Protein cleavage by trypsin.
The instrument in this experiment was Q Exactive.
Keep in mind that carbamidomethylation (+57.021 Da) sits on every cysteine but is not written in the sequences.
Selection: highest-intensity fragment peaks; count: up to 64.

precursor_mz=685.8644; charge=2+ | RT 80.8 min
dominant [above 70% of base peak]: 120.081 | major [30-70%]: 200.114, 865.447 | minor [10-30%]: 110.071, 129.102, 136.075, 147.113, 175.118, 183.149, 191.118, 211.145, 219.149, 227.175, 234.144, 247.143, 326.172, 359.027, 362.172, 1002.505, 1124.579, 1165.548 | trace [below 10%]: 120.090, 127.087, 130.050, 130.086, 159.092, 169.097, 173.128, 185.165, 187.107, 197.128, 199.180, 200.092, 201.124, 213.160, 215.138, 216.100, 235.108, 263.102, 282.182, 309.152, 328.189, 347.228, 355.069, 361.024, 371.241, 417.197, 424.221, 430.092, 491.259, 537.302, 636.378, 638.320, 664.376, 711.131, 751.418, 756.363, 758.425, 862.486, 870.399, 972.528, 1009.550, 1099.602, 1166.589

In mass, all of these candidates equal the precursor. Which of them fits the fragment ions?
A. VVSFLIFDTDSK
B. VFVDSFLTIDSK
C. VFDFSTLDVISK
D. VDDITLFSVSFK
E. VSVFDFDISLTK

C (VFDFSTLDVISK). Ion types: b and y; matched: 2 for A, 4 for B, 8 for C, 1 for D and 2 for E.

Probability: 99%
Annotation: 120.081 [F immonium], 129.102 [y1-H2O], 130.086 [y1-NH3], 147.113 [y1], 219.149 [a2], 234.144 [y2], 247.143 [b2], 347.228 [y3], 362.172 [b3], 417.197 [STLD internal], 758.425 [y7-NH3], 862.486 [y8], 1009.550 [y9], 1124.579 [y10]
Apparently also in the isolation window: AFPLDMSQYHNLFNTTR/3 at m/z 685.66, with 175.118 [y1], 491.259 [y4], 638.320 [y5], 865.447 [y7], 1002.505 [y8]